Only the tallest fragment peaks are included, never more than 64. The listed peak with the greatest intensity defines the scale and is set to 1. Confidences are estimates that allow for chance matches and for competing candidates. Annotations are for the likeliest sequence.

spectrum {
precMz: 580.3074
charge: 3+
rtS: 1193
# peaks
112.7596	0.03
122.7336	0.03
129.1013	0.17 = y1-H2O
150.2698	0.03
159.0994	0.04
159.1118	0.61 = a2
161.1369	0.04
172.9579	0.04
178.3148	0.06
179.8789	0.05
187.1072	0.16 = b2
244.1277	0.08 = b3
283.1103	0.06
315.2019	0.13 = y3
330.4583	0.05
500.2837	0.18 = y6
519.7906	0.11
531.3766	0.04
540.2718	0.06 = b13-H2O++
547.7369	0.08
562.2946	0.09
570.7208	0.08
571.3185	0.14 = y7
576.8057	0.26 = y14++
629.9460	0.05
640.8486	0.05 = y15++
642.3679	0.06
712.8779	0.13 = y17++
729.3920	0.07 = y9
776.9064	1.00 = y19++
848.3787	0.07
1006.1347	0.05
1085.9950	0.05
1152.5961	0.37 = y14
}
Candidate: SVGAGSKPPASASAAGGAPAK [99%]
Modifications: none
Formula: C73H123N23O26
Monoisotopic mass: 1737.9010 Da
Mass error: -0.3 ppm
Matched intensity: 75%
Bond coverage: 9 of 20
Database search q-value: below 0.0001
From protein: Maintenance of telomere capping protein 1 (FGENESH: predicted gene_8.230, A0A0K3CFL7)
Species: Rhodotorula toruloides
Observed mass: 1737.900 Da
Termini: one end was not made by the enzyme
Order taken from the database: S1-V2, G5-S6, P8-A12, S13-A14, G16-A18, P19-K21

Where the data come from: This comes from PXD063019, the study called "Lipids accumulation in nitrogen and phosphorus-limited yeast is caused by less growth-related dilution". Species listed for the study: Yarrowia lipolytica and Rhodotorula toruloides. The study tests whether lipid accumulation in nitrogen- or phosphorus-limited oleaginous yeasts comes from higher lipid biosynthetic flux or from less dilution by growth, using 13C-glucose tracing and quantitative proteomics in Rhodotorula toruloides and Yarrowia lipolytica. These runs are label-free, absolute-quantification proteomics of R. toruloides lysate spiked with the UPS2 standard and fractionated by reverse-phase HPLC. The sample: strain: IFO0880; material: cells; method: label-free data-dependent acquisition, Orbitrap Fusion Lumos. Enzymatic digestion was performed using trypsin. The fragments were produced by HCD.